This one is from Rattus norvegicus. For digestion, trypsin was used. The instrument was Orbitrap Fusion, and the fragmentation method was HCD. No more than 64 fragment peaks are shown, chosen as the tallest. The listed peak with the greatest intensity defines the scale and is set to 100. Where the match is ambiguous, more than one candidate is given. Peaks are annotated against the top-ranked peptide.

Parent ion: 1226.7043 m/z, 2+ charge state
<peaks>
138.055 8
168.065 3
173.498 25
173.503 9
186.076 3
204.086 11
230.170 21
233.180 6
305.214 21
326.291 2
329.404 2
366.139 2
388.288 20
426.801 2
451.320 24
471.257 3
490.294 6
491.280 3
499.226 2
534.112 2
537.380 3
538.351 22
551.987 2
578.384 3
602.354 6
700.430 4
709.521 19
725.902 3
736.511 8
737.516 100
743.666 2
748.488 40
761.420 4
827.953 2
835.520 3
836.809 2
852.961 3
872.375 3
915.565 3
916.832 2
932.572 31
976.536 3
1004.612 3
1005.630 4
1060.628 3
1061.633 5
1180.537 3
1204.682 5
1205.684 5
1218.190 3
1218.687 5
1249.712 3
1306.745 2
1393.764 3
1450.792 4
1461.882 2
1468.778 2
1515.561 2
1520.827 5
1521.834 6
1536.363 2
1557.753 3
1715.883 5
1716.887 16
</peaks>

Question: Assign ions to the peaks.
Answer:
451.320 → y(1)
538.351 → y(2)
748.488 → y(4)
835.520 → y(5)
932.572 → y(6)
1060.628 → y(8)
1204.682 → y(10)
1715.883 → y(15)
737.516 → b(1)
1005.630 → b(4)
1520.827 → b(10)
852.961 → b(12)²⁺
709.521 → a(1)
1218.190 → prec-NH3²⁺
305.214 → cleaved tag
1205.684 → y(10) iso1
1218.687 → prec-NH3²⁺ iso1
1521.834 → b(10) iso1

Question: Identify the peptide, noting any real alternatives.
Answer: [TMTpro]-K[TMTpro]PGNNEGSGAPSPLSK[TMTpro] - 99%

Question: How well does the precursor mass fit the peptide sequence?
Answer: The expected m/z is 1226.7024, making the error +1.5 ppm.